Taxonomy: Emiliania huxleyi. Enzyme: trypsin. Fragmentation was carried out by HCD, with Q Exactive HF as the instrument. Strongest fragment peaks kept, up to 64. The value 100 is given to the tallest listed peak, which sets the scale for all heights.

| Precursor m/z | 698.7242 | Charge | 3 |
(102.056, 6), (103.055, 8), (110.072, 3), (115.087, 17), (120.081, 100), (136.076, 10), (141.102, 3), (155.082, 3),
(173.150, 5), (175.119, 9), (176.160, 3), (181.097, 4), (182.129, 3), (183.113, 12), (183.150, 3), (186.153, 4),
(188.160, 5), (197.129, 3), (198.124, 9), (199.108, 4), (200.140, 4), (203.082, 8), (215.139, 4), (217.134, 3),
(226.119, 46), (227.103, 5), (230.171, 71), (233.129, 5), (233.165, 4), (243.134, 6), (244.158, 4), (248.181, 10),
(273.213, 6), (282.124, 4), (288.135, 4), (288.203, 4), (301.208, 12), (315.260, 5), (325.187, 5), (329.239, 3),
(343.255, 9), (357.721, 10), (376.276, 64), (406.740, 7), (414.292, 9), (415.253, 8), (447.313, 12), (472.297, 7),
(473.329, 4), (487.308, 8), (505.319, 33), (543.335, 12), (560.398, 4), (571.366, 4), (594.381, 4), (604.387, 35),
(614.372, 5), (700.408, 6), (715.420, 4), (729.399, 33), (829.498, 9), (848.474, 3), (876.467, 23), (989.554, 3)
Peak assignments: 376.276 (y1 +K(tmt)), 505.319 (y2 +E), 604.387 (y3 +V), 829.498 (y5 +PQ), 415.253 (y5^2), 301.208 (b1 +(tmt)-A), 414.292 (b2 +L), 543.335 (b3 +E), 614.372 (b4 +A), 729.399 (b5 +D), 876.467 (b6 +F), 989.554 (b7 +I), 487.308 (y2-H2O), 244.158 (y2-H2O^2), 715.420 (y4-NH3), 357.721 (y4-H2O^2), 406.740 (y5-NH3^2), 273.213 (a1), 848.474 (a6), 198.124 (PQ-CO internal), 215.139 (LE-CO internal), 226.119 (PQ internal), 243.134 (LE internal), 325.187 (PQV internal), 102.056 (immonium E), 120.081 (immonium F), 230.171 (tag ion)
Peptide call: (tmt)-ALEADFIEFPQVEK(tmt)
ID confidence: very high, 99%
Modified residues: a TMT 6/10/11-plex tag on the N-terminus and a TMT 6/10/11-plex tag on K14 | Elemental formula: C92[13C]8H154N18[15N]2O28 | Theoretical neutral mass: 2093.1451 Da | Error: +2.7 ppm | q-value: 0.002 | Neutral mass: 2093.151 Da | Cleavage: one end was not made by the enzyme | Residues the ladder does not order: E8-F9, P10-Q11